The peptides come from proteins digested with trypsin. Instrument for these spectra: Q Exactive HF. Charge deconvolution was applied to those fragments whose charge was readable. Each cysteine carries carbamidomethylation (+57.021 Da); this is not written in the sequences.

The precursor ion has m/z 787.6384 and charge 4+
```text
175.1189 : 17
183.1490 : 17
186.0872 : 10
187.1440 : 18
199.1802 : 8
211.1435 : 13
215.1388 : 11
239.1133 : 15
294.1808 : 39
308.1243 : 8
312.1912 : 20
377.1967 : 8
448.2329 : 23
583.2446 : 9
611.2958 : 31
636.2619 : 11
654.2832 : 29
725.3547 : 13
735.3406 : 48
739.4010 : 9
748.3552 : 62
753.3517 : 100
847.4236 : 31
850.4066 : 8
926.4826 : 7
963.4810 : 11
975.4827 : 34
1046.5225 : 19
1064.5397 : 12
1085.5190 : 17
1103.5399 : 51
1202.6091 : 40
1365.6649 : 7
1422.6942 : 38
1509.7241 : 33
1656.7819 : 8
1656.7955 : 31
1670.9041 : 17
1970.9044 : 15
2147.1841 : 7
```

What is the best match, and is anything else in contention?
THTQDAVPLTLGQEFSGYVQQVHYAMAR
Conf.: 98%

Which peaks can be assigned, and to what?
[(175.1189, "y1"), (377.1967, "y3"), (448.2329, "y4"), (611.2958, "y5"), (748.3552, "y6"), (847.4236, "y7"), (975.4827, "y8"), (1103.5399, "y9"), (1202.6091, "y10"), (1365.6649, "y11"), (1422.6942, "y12"), (1509.7241, "y13"), (1656.7955, "y14"), (1970.9044, "y17"), (239.1133, "b2"), (583.2446, "b5"), (654.2832, "b6"), (753.3517, "b7"), (850.4066, "b8"), (963.4810, "b9"), (1064.5397, "b10"), (735.3406, "b7-H2O"), (1046.5225, "b10-H2O"), (725.3547, "a7"), (183.1490, "int. PL-CO"), (186.0872, "int. GQ"), (187.1440, "int. LT-CO"), (211.1435, "int. PL"), (215.1388, "int. LT"), (294.1808, "int. PLT-H2O"), (308.1243, "int. SGY"), (312.1912, "int. PLT")]

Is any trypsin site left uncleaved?
There are none.

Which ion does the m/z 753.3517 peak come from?
The peak at m/z 753.3517 is b7: the first 7 residues (THTQDAV), charge 1+.